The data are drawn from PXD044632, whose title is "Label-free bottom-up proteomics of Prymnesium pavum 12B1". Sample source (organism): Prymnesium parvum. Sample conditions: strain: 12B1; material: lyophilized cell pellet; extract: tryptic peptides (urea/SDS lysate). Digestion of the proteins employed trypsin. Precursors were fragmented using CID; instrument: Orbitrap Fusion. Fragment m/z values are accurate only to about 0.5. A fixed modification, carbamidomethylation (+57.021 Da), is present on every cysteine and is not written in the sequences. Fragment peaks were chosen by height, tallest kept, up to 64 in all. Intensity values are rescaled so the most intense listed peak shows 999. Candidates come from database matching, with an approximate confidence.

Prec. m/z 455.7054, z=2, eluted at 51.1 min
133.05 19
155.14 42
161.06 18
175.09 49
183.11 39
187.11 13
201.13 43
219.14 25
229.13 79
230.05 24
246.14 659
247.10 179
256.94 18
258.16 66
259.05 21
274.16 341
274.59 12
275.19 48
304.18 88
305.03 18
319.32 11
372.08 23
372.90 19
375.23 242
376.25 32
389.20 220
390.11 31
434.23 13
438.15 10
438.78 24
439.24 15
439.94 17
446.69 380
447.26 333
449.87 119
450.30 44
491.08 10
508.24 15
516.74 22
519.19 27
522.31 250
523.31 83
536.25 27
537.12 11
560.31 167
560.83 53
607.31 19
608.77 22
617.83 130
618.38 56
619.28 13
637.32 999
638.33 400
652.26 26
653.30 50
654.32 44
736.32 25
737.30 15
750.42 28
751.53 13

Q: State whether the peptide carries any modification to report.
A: No.

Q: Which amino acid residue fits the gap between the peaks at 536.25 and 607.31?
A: The spacing of 71.06 matches alanine (A), whose residue mass is 71.04.

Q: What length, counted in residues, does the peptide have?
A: 7 residues.

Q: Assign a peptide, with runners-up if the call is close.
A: CLDFAER
Estimated probability: 0.99

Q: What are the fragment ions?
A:
* 175.09 = y1
* 304.18 = y2
* 375.23 = y3
* 522.31 = y4
* 637.32 = y5
* 750.42 = y6
* 274.16 = b2
* 389.20 = b3
* 536.25 = b4
* 607.31 = b5
* 736.32 = b6
* 246.14 = a2
* 446.69 = precursor-H2O^2
* 376.25 = y3 iso1
* 390.11 = b3 iso1
* 523.31 = y4 iso1
* 537.12 = b4 iso1
* 638.33 = y5 iso1
* 737.30 = b6 iso1
* 751.53 = y6 iso1

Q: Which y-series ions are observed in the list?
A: y1, y2, y3, y4, y5 and y6.